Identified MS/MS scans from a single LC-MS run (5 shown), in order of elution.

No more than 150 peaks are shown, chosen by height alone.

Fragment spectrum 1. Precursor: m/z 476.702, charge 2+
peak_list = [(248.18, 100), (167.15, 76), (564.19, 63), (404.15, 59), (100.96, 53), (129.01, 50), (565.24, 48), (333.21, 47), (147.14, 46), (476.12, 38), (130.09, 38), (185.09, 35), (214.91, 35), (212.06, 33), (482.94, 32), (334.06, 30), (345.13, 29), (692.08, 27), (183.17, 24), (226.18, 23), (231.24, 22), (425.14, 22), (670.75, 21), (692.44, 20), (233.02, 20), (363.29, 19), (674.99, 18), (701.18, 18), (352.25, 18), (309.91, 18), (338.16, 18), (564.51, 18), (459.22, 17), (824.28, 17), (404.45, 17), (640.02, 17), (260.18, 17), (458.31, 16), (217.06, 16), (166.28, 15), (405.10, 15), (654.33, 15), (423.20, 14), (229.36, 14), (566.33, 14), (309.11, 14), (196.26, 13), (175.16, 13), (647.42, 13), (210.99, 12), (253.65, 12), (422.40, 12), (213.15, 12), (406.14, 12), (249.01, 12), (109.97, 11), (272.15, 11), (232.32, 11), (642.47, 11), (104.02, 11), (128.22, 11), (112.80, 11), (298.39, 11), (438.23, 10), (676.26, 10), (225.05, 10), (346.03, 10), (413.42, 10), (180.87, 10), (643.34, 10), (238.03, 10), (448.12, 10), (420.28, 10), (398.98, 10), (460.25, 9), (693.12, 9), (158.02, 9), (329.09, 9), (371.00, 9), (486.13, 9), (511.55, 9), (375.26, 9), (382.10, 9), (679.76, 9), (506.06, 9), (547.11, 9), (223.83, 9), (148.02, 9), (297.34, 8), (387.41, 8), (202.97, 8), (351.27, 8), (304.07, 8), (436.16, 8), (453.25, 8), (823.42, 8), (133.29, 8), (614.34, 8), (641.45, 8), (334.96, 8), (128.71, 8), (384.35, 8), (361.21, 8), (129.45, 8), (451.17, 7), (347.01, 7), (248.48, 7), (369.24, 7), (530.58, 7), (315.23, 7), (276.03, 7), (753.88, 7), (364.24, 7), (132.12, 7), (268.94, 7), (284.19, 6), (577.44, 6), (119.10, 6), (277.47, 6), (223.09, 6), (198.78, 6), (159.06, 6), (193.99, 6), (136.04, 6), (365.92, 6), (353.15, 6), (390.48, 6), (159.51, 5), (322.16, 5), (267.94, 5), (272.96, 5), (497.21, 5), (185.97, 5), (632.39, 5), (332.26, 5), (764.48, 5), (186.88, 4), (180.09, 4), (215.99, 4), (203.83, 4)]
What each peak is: 564.19: y5, 404.15: y4, 333.21: y3, 692.44: y6, 233.02: a2, 175.16: y1, 104.02: Imm-M, 371.00: b3-H2O, 823.42: y7, 361.21: a3, 276.03: y2
Sequence: EMQC[Carbamidomethyl]AGTR
Posterior probability: 0.90
Intensity explained: 13%
Protein: Complement factor I (Cfi, Q61129)
Residues the ladder does not order: none

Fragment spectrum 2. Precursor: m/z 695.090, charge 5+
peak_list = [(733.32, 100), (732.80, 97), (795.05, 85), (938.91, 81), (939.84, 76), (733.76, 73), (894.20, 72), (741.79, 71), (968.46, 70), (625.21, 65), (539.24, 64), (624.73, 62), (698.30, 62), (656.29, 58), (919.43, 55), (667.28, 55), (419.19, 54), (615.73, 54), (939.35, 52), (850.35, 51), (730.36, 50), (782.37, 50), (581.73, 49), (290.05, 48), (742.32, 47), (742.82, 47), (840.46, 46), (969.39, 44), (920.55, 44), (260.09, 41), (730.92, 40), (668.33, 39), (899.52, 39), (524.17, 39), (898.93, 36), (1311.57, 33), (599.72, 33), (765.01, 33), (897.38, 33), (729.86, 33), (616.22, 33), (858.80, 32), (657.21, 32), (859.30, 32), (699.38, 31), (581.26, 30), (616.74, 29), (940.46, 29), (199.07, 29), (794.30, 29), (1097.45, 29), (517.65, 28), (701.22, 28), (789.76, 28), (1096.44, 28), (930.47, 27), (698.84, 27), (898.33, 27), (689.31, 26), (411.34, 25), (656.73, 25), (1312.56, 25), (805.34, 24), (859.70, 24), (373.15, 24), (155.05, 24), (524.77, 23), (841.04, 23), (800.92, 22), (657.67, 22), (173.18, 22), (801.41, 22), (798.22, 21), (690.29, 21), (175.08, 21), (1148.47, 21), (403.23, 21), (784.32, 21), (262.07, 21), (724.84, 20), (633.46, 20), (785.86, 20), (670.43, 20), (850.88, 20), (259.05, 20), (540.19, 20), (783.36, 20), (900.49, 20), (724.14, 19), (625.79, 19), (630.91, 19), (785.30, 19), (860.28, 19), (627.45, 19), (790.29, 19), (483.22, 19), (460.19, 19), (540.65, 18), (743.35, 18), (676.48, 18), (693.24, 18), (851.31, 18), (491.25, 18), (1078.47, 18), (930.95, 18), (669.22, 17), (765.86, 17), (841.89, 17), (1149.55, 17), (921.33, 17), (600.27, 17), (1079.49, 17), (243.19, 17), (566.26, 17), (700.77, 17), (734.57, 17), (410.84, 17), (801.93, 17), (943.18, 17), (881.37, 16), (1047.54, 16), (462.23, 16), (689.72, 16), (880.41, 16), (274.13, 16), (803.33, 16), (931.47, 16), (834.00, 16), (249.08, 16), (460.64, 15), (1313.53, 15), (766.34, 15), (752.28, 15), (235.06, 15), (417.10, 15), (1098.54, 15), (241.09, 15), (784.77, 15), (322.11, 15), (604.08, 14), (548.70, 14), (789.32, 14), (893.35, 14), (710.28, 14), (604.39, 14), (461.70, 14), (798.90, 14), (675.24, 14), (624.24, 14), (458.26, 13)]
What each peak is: 938.91: y15++, 741.79: b12++, 968.46: y8, 539.24: y4, 624.73: b10++, 698.30: b11++, 919.43: b7, 667.28: y5, 782.37: y6, 969.39: y8 iso1, 1311.57: y11, 897.38: y7, 729.86: y12++, 858.80: y14++, 581.26: b9++, 1096.44: y9, 1312.56: y11 iso1, 805.34: b6, 175.08: y1, 403.23: b6++, 540.19: y4 iso1, 783.36: y6 iso1, 460.19: b7++, 491.25: b4-NH3, 1078.47: y9-H2O, 943.18: b15++, 1047.54: b8, 880.41: y7-NH3, 322.11: y2
Sequence: YRSTC[Carbamidomethyl]HNQNSM[Oxidation]SIC[Carbamidomethyl]EEFSQQADDKGC[Carbamidomethyl]FR
Posterior probability: 0.99
Intensity explained: 24%
Protein: Pregnancy zone protein (Pzp, Q61838)
Residues the ladder does not order: Y1-H6, S18-Q19, G25-C26

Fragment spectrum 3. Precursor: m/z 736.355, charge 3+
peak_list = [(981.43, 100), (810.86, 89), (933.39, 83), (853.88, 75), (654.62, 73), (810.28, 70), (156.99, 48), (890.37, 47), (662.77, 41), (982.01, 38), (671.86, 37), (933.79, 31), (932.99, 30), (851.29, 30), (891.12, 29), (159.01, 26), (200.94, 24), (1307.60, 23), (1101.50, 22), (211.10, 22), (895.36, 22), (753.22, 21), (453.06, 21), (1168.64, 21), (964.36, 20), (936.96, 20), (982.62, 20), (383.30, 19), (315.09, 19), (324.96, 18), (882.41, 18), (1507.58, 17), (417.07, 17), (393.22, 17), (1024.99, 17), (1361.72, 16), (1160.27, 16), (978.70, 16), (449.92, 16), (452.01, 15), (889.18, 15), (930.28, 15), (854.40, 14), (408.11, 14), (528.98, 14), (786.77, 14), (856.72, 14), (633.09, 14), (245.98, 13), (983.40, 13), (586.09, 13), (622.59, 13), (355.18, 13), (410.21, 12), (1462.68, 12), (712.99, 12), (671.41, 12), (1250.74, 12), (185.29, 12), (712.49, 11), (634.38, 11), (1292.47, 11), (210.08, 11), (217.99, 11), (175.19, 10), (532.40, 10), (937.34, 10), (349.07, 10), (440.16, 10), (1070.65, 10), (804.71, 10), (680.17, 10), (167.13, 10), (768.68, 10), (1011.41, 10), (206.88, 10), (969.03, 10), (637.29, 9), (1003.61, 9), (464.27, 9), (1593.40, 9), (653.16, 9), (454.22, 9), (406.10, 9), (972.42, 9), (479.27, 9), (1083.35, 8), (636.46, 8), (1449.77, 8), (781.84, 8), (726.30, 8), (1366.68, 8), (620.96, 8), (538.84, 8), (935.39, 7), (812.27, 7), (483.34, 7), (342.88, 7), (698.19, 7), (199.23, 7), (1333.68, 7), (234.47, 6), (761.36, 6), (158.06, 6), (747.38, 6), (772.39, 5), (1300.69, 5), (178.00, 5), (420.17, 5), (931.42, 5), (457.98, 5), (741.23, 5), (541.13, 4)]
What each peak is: 981.43: y17++, 810.86: y13++, 933.39: y16++, 853.88: y14++, 654.62: y17+++, 156.99: y1-H2O, 662.77: y10++, 159.01: b2, 417.07: y3, 1024.99: y18++, 245.98: b3, 622.59: y16+++, 671.41: y5-NH3, 712.49: y11++, 175.19: y1, 532.40: y4, 483.34: b6-H2O
Sequence: SASPSASPVVC[Carbamidomethyl]YQANRDELR
Posterior probability: 0.99
Intensity explained: 32%
Protein: Follistatin-related protein 1 (Fstl1, Q62356)
Residues the ladder does not order: S1-A2, S5-A6, P8-V9, C11-R16, E18-L19

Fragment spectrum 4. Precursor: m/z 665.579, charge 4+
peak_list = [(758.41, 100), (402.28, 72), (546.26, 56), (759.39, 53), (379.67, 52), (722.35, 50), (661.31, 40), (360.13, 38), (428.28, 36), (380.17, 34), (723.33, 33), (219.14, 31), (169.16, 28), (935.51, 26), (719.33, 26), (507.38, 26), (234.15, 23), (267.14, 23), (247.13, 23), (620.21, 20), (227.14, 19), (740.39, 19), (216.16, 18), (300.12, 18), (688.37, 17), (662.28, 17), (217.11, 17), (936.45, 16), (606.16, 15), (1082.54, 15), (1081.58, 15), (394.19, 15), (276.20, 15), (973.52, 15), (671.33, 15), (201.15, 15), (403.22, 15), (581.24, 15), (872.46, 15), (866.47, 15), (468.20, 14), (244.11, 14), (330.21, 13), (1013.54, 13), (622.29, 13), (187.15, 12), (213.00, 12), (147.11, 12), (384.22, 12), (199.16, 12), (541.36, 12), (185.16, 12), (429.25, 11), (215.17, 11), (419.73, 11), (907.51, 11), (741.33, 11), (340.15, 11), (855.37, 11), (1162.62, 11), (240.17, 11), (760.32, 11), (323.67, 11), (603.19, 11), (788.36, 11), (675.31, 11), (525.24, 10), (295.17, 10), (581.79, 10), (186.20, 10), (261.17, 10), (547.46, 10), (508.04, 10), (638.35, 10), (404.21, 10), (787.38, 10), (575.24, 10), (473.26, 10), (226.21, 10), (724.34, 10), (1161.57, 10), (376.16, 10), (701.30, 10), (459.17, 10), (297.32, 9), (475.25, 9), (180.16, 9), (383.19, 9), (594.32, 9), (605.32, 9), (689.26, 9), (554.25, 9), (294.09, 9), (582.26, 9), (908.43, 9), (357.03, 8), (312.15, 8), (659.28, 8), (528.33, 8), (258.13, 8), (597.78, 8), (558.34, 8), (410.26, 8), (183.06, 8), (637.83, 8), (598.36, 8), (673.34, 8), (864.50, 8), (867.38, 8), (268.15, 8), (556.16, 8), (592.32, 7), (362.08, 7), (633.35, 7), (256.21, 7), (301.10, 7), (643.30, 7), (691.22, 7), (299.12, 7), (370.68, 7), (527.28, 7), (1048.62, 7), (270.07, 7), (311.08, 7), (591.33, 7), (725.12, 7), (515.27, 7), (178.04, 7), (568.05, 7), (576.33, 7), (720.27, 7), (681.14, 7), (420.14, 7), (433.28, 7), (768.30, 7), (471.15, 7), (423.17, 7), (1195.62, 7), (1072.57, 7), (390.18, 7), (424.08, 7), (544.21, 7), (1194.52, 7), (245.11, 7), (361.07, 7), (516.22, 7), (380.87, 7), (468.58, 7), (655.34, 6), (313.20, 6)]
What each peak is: 758.41: y8, 402.28: y4, 546.26: y6, 759.39: y8 iso1, 379.67: y8++, 722.35: b6, 661.31: y7, 234.15: y2, 267.14: a2, 740.39: y8-H2O, 216.16: y2-H2O, 662.28: y7 iso1, 1081.58: b9, 973.52: y10, 671.33: b11++, 403.22: y4 iso1, 872.46: y9, 147.11: y1, 384.22: y4-H2O, 541.36: b9++, 855.37: y9-NH3, 295.17: b2, 547.46: y6 iso1, 528.33: y6-H2O, 597.78: b10++, 410.26: b7++, 643.30: y7-H2O, 591.33: b5, 423.17: b3, 1072.57: y11, 1194.52: b10
Sequence: FFKPAMPFDLM[Oxidation]VFVTNPDGSPASK
Posterior probability: 0.98
Intensity explained: 35%
Protein: Complement C3 (C3, P01027)
Residues the ladder does not order: P4-A5, F8-D9, V12-F13, G19-S20, P21-A22

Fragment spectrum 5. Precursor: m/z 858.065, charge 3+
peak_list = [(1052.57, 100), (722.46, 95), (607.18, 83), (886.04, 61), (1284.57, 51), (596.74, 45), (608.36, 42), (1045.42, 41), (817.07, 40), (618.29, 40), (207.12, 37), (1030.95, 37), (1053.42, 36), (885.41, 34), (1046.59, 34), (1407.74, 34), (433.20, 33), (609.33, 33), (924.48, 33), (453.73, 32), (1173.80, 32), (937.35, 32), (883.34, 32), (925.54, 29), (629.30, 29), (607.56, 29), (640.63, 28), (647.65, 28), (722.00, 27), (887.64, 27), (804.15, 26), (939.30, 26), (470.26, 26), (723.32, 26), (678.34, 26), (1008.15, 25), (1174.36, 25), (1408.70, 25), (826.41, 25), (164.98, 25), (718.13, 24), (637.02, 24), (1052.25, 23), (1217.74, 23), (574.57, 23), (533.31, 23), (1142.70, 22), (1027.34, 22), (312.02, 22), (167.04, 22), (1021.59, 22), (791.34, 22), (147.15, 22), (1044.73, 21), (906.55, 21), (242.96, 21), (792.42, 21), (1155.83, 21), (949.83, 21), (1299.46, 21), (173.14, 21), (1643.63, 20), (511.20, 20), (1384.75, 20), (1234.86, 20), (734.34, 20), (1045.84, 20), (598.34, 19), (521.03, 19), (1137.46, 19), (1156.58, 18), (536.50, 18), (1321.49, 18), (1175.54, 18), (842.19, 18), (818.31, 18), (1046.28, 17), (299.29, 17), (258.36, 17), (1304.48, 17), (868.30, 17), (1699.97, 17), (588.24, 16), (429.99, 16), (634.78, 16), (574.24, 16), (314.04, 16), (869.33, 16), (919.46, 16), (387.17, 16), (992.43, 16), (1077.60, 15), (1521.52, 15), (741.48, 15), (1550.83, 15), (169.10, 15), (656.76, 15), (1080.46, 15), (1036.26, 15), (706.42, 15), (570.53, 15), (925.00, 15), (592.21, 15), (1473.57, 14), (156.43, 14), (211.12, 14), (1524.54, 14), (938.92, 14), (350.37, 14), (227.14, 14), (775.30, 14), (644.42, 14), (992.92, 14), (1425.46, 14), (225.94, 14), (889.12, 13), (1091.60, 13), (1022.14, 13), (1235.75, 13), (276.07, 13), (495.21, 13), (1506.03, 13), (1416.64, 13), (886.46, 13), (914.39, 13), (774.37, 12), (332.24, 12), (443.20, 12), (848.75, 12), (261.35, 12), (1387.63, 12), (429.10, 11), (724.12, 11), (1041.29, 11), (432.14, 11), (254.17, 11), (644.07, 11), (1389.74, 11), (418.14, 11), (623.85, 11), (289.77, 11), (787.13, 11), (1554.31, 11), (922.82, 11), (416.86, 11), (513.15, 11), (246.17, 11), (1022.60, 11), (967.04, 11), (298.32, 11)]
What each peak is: 1052.57: b9, 722.46: y6 or b6, 1045.42: y8, 1053.42: b9 iso1, 885.41: y7, 1407.74: y11, 924.48: b8, 1173.80: y9, 607.56: y5, 1408.70: y11 iso1, 495.21: b4, 332.24: b3
Sequence: SPFYNLSDQISFQC[Carbamidomethyl]YDGYVLR
Posterior probability: 0.99
Intensity explained: 15%
Residues the ladder does not order: S1-F3, N5-D8, S11-F12, Y15-D16, G17-R21

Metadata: The material is from Mus musculus. Digestion was done with trypsin. Expect fragment mass errors of up to 0.5 m/z.